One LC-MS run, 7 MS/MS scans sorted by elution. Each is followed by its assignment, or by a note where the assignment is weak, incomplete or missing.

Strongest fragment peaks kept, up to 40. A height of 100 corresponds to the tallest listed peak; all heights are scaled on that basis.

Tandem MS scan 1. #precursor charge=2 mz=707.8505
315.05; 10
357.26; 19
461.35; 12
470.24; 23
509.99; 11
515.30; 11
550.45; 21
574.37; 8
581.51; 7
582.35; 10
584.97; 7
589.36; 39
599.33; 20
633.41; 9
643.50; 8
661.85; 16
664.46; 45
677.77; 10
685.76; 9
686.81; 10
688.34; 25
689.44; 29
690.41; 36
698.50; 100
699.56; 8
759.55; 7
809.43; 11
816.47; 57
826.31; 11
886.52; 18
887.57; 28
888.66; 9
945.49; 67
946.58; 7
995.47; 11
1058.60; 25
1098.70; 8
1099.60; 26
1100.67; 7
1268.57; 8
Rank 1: (+57.02)-GNQIEGAVQEGQK
How sure: tentative, 50%
Lower-ranked matches: something unlisted (tentative, 50%)
Ion assignments:
315.05; 10 <unassigned>
357.26; 19 <b3>
461.35; 12 <y4>
470.24; 23 <b4>
509.99; 11 <unassigned>
515.30; 11 <unassigned>
550.45; 21 <unassigned>
574.37; 8 <unassigned>
581.51; 7 <unassigned>
582.35; 10 <b5-17>
584.97; 7 <y11-18^2+>
589.36; 39 <y5>
599.33; 20 <b5>
633.41; 9 <unassigned>
643.50; 8 <unassigned>
661.85; 16 <unassigned>
664.46; 45 <unassigned>
677.77; 10 <unassigned>
685.76; 9 <unassigned>
686.81; 10 <unassigned>
688.34; 25 <y6>
689.44; 29 <unassigned>
690.41; 36 <unassigned>
698.50; 100 <precursor-18^2+>
699.56; 8 <unassigned>
759.55; 7 <y7>
809.43; 11 <b8-17>
816.47; 57 <y8>
826.31; 11 <b8>
886.52; 18 <unassigned>
887.57; 28 <unassigned>
888.66; 9 <unassigned>
945.49; 67 <y9>
946.58; 7 <y9 isotope>
995.47; 11 <unassigned>
1058.60; 25 <y10>
1098.70; 8 <unassigned>
1099.60; 26 <unassigned>
1100.67; 7 <unassigned>
1268.57; 8 <b12>

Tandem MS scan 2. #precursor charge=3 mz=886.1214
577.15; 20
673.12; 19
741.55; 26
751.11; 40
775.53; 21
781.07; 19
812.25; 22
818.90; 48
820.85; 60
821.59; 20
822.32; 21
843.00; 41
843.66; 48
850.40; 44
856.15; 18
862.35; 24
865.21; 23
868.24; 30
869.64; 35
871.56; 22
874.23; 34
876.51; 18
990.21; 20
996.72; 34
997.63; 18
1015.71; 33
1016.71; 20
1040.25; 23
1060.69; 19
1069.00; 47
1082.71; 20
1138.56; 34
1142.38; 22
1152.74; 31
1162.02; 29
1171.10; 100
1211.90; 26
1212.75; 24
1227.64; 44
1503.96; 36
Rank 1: TTIGFGSPNRAGTSGVHGAPLGKEESK via the M+1 peak
How sure: fair, 65%
Lower-ranked matches: TTIGFGSPN(+0.98)RAGTSGVHGAPLGKEESK (speculative, 25%)
Organism: Bacillus subtilis
Ion assignments (top candidate):
577.15; 20 <unassigned>
673.12; 19 <unassigned>
741.55; 26 <unassigned>
751.11; 40 <unassigned>
775.53; 21 <unassigned>
781.07; 19 <y24^3+>
812.25; 22 <b17-18^2+>
818.90; 48 <y25^3+>
820.85; 60 <b17^2+>
821.59; 20 <unassigned>
822.32; 21 <unassigned>
843.00; 41 <unassigned>
843.66; 48 <unassigned>
850.40; 44 <unassigned>
856.15; 18 <unassigned>
862.35; 24 <unassigned>
865.21; 23 <unassigned>
868.24; 30 <unassigned>
869.64; 35 <unassigned>
871.56; 22 <unassigned>
874.23; 34 <unassigned>
876.51; 18 <unassigned>
990.21; 20 <b21^2+>
996.72; 34 <y20^2+>
997.63; 18 <unassigned>
1015.71; 33 <y10>
1016.71; 20 <y10 isotope>
1040.25; 23 <y21^2+>
1060.69; 19 <unassigned>
1069.00; 47 <y22^2+>
1082.71; 20 <b23^2+>
1138.56; 34 <unassigned>
1142.38; 22 <y23^2+>
1152.74; 31 <y11>
1162.02; 29 <unassigned>
1171.10; 100 <unassigned>
1211.90; 26 <b25^2+>
1212.75; 24 <unassigned>
1227.64; 44 <unassigned>
1503.96; 36 <b16>

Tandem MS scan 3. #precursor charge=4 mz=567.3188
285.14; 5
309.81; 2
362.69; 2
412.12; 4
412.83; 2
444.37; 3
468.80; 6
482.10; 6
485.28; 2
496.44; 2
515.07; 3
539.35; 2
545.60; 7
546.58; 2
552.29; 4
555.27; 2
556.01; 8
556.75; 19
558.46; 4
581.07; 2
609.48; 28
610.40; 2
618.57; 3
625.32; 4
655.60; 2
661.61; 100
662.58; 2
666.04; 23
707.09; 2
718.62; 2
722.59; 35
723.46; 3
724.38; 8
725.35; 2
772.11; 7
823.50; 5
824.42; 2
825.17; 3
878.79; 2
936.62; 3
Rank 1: (+43.01)-IKPENVVIIGARSLDEGERK
How sure: fair, 75%
Lower-ranked matches: IK(+43.01)PENVVIIGARSLDEGERK (speculative, 10%); something unlisted (speculative, 15%)
Organism: Bacillus subtilis
Ion assignments (top candidate):
285.14; 5 <unassigned>
309.81; 2 <unassigned>
362.69; 2 <unassigned>
412.12; 4 <unassigned>
412.83; 2 <unassigned>
444.37; 3 <unassigned>
468.80; 6 <unassigned>
482.10; 6 <unassigned>
485.28; 2 <unassigned>
496.44; 2 <unassigned>
515.07; 3 <unassigned>
539.35; 2 <unassigned>
545.60; 7 <unassigned>
546.58; 2 <unassigned>
552.29; 4 <unassigned>
555.27; 2 <unassigned>
556.01; 8 <unassigned>
556.75; 19 <unassigned>
558.46; 4 <unassigned>
581.07; 2 <unassigned>
609.48; 28 <y11^2+>
610.40; 2 <unassigned>
618.57; 3 <unassigned>
625.32; 4 <b5>
655.60; 2 <unassigned>
661.61; 100 <y18^3+>
662.58; 2 <unassigned>
666.04; 23 <y12^2+>
707.09; 2 <unassigned>
718.62; 2 <unassigned>
722.59; 35 <y13^2+>
723.46; 3 <unassigned>
724.38; 8 <b6>
725.35; 2 <b6 isotope>
772.11; 7 <y14^2+>
823.50; 5 <b7>
824.42; 2 <b7 isotope>
825.17; 3 <b15^2+>
878.79; 2 <unassigned>
936.62; 3 <b8>

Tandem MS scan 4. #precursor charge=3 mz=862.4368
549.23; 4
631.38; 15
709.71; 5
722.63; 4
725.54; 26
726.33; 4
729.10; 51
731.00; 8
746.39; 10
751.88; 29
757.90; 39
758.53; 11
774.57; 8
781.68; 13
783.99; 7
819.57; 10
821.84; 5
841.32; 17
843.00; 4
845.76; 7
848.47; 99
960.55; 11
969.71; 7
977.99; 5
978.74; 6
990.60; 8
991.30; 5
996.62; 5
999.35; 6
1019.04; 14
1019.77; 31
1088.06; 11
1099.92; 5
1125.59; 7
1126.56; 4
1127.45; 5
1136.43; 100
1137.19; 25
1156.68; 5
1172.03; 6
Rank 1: (+43.01)-SLAPHGGTLVNRVDESYDVSGIQK
How sure: speculative, 35%
Lower-ranked matches: something unlisted (fair, 65%)
Ion assignments:
549.23; 4 <b5>
631.38; 15 <y6>
709.71; 5 <unassigned>
722.63; 4 <unassigned>
725.54; 26 <y20^3+>
726.33; 4 <unassigned>
729.10; 51 <unassigned>
731.00; 8 <b14^2+>
746.39; 10 <y7>
751.88; 29 <y21-18^3+>
757.90; 39 <y21^3+>
758.53; 11 <unassigned>
774.57; 8 <unassigned>
781.68; 13 <y22^3+>
783.99; 7 <unassigned>
819.57; 10 <unassigned>
821.84; 5 <unassigned>
841.32; 17 <unassigned>
843.00; 4 <unassigned>
845.76; 7 <unassigned>
848.47; 99 <unassigned>
960.55; 11 <unassigned>
969.71; 7 <unassigned>
977.99; 5 <b18^2+>
978.74; 6 <unassigned>
990.60; 8 <y18^2+>
991.30; 5 <unassigned>
996.62; 5 <y9>
999.35; 6 <unassigned>
1019.04; 14 <unassigned>
1019.77; 31 <unassigned>
1088.06; 11 <unassigned>
1099.92; 5 <unassigned>
1125.59; 7 <y10>
1126.56; 4 <y10 isotope>
1127.45; 5 <unassigned>
1136.43; 100 <y21^2+>
1137.19; 25 <unassigned>
1156.68; 5 <unassigned>
1172.03; 6 <unassigned>

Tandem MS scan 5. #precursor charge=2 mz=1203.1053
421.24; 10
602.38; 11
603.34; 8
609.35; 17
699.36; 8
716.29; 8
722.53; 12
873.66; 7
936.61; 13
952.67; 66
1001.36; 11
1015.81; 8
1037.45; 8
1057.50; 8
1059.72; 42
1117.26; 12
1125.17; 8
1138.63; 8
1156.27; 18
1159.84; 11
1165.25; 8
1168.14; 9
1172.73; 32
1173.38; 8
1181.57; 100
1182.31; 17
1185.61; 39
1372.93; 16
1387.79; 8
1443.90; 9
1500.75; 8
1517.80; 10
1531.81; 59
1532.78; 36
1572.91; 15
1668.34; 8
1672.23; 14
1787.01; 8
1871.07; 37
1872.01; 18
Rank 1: (+43.01)-EDVDTMVEAGASRIGASAGVSIVK
How sure: tentative, 40%
Lower-ranked matches: something unlisted (tentative, 60%)
Ion assignments:
421.24; 10 <unassigned>
602.38; 11 <y6>
603.34; 8 <unassigned>
609.35; 17 <unassigned>
699.36; 8 <unassigned>
716.29; 8 <b6-18>
722.53; 12 <y16^2+>
873.66; 7 <unassigned>
936.61; 13 <unassigned>
952.67; 66 <y20^2+>
1001.36; 11 <y21-18^2+ or y11>
1015.81; 8 <unassigned>
1037.45; 8 <unassigned>
1057.50; 8 <unassigned>
1059.72; 42 <y22^2+>
1117.26; 12 <y23^2+>
1125.17; 8 <unassigned>
1138.63; 8 <unassigned>
1156.27; 18 <unassigned>
1159.84; 11 <unassigned>
1165.25; 8 <unassigned>
1168.14; 9 <unassigned>
1172.73; 32 <unassigned>
1173.38; 8 <unassigned>
1181.57; 100 <unassigned>
1182.31; 17 <unassigned>
1185.61; 39 <unassigned>
1372.93; 16 <y15>
1387.79; 8 <b13-17>
1443.90; 9 <y16>
1500.75; 8 <b14-17>
1517.80; 10 <b14>
1531.81; 59 <unassigned>
1532.78; 36 <unassigned>
1572.91; 15 <y17>
1668.34; 8 <unassigned>
1672.23; 14 <y18>
1787.01; 8 <b18-17>
1871.07; 37 <unassigned>
1872.01; 18 <unassigned>

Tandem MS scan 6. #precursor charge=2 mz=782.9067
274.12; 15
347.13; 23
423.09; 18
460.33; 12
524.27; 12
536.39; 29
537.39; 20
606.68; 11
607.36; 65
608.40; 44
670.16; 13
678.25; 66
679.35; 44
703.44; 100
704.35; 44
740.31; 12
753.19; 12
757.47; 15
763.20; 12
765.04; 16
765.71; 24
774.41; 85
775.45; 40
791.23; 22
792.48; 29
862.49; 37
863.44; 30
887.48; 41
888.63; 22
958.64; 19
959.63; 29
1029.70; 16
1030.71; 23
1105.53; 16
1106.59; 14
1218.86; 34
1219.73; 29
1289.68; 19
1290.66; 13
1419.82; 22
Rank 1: (+43.01)-TFMLAAIANELAEK
How sure: good, 90%
Calculated mass: 1563.7967 Da
Organism: Bacillus subtilis
Residues whose order the peaks leave open: T1-M3, N9-E10, E13-K14
Ion assignments:
274.12; 15 <b2-18>
347.13; 23 <y3>
423.09; 18 <b3>
460.33; 12 <y4>
524.27; 12 <unassigned>
536.39; 29 <b4>
537.39; 20 <unassigned>
606.68; 11 <unassigned>
607.36; 65 <b5>
608.40; 44 <unassigned>
670.16; 13 <unassigned>
678.25; 66 <b6>
679.35; 44 <unassigned>
703.44; 100 <y6>
704.35; 44 <y6 isotope>
740.31; 12 <unassigned>
753.19; 12 <unassigned>
757.47; 15 <y7-17>
763.20; 12 <unassigned>
765.04; 16 <unassigned>
765.71; 24 <unassigned>
774.41; 85 <y7>
775.45; 40 <y7 isotope>
791.23; 22 <b7>
792.48; 29 <unassigned>
862.49; 37 <b8>
863.44; 30 <unassigned>
887.48; 41 <y8>
888.63; 22 <y8 isotope>
958.64; 19 <y9>
959.63; 29 <b9-17>
1029.70; 16 <y10>
1030.71; 23 <unassigned>
1105.53; 16 <b10>
1106.59; 14 <b10 isotope>
1218.86; 34 <b11>
1219.73; 29 <b11 isotope>
1289.68; 19 <b12>
1290.66; 13 <b12 isotope>
1419.82; 22 <unassigned>

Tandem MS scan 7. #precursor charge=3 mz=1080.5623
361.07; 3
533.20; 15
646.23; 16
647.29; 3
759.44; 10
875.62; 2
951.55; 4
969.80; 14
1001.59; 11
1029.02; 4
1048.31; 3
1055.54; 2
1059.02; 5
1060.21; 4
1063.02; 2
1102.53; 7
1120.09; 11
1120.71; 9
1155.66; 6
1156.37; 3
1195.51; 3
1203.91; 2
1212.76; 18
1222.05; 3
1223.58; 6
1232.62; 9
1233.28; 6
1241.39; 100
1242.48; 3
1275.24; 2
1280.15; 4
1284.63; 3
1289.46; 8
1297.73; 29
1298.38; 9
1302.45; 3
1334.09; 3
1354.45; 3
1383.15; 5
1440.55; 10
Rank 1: (+43.01)-GFIDGLLGNASTLSTAAVQEELAHILLEGEK
How sure: tentative, 40%
Lower-ranked matches: something unlisted (tentative, 60%)
Ion assignments:
361.07; 3 <b3>
533.20; 15 <b5>
646.23; 16 <b6>
647.29; 3 <b6 isotope>
759.44; 10 <b7>
875.62; 2 <y16^2+>
951.55; 4 <unassigned>
969.80; 14 <y18^2+>
1001.59; 11 <b10>
1029.02; 4 <unassigned>
1048.31; 3 <unassigned>
1055.54; 2 <unassigned>
1059.02; 5 <unassigned>
1060.21; 4 <unassigned>
1063.02; 2 <unassigned>
1102.53; 7 <unassigned>
1120.09; 11 <y21^2+>
1120.71; 9 <unassigned>
1155.66; 6 <y22^2+>
1156.37; 3 <unassigned>
1195.51; 3 <unassigned>
1203.91; 2 <unassigned>
1212.76; 18 <y23^2+>
1222.05; 3 <unassigned>
1223.58; 6 <unassigned>
1232.62; 9 <y24-17^2+ or y24-18^2+>
1233.28; 6 <unassigned>
1241.39; 100 <y24^2+>
1242.48; 3 <unassigned>
1275.24; 2 <unassigned>
1280.15; 4 <unassigned>
1284.63; 3 <b13-18>
1289.46; 8 <unassigned>
1297.73; 29 <y25^2+>
1298.38; 9 <unassigned>
1302.45; 3 <unassigned>
1334.09; 3 <unassigned>
1354.45; 3 <y26^2+>
1383.15; 5 <unassigned>
1440.55; 10 <y28^2+>

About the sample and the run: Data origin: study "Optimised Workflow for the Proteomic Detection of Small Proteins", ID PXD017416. The analysed material came from Bacillus subtilis subsp. subtilis str. 168. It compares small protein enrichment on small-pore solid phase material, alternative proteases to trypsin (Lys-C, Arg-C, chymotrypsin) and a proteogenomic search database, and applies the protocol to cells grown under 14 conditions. Sample details: strain: 168 trp+; material: cells; extract: Lys-C digest; method: LTQ Orbitrap Elite, CID. Protease for the digest: trypsin. The technique used to fragment the peptides was CID. The fragment scans are low resolution (about ±0.5 m/z).